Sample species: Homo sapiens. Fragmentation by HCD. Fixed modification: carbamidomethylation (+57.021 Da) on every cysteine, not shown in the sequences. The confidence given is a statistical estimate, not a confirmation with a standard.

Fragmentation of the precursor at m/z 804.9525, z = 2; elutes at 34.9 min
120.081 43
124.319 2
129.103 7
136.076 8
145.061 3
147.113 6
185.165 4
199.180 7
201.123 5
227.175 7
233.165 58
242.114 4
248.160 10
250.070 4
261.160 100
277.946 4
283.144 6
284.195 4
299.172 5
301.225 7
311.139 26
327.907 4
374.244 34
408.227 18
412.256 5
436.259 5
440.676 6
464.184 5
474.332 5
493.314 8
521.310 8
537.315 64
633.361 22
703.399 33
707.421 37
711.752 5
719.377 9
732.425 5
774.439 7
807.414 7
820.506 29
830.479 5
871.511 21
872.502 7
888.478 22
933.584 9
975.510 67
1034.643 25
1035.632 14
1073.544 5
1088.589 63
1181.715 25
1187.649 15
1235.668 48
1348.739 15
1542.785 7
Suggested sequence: IFIFLSNAGGDLITK [99%]
Mods: none; Formula: C76H121N17O21; Explained intensity: 58%; From protein: Torsin-1B (TOR1B, O14657); Position in protein: 209-223; Organism: Homo sapiens; Measured neutral mass: 1607.890 Da; Order not shown by the fragments: I1-F2, G9-D11
Peak assignments: 261.160 [b2], 975.510 [y10], 1088.589 [y11], 233.165 [a2], 1235.668 [y12], 120.081 [imm(F)], 374.244 [b3], 703.399 [y7], 888.478 [y9], 408.227 [int. FIF], 1348.739 [y13], 248.160 [y2], 521.310 [b4], 493.314 [a4], 774.439 [y8], 129.103 [y1-H2O], 199.180 [int. LI-CO], 227.175 [int. LI], 147.113 [y1], 474.332 [y4], 201.123 [int. LS]